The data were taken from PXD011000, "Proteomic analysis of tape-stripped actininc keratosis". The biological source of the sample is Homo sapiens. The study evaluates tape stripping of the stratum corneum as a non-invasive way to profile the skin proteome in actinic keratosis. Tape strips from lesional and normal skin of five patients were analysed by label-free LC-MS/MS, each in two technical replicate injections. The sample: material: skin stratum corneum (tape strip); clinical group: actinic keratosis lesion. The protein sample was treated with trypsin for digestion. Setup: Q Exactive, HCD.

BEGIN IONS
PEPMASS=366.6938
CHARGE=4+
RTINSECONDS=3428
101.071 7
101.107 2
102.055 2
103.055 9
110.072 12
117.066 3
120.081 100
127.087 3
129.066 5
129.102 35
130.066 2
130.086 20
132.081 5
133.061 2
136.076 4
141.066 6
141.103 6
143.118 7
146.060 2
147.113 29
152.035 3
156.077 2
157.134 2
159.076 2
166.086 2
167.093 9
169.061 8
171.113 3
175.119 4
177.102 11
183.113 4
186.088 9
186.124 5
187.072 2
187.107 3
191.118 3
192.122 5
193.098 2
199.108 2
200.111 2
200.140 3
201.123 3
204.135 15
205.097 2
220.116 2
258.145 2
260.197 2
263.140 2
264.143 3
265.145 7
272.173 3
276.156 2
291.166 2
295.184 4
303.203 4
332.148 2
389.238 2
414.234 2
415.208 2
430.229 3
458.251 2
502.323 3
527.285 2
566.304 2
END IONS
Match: FGQGIHH[Carbamidomethyl]AAGQVGK, very low, 15%; else FGQGIH[Carbamidomethyl]HAAGQVGK, very low, 10%; else [Carbamidomethyl]-FGQGIHHAAGQVGK, very low, 10%; else something unlisted, medium, 65%
The site of the modification is ambiguous.
Measured neutral mass: 1462.746 Da
Peak labels under the best match: 147.11 -> y1 | 204.14 -> y2 | 303.20 -> y3 | 566.30 -> y11++ | 205.10 -> b2 | 129.10 -> y1-H2O | 130.09 -> y1-NH3 | 186.12 -> y2-H2O | 187.11 -> y2-NH3 | 414.23 -> y4-NH3 | 177.10 -> a2 | 129.07 -> int AG | 143.12 -> int GI-CO | 171.11 -> int GI | 186.09 -> int GQ | 332.15 -> int HH[Carbamidomethyl] | 101.07 -> immonium Q | 101.11 -> immonium K | 110.07 -> immonium H | 120.08 -> immonium F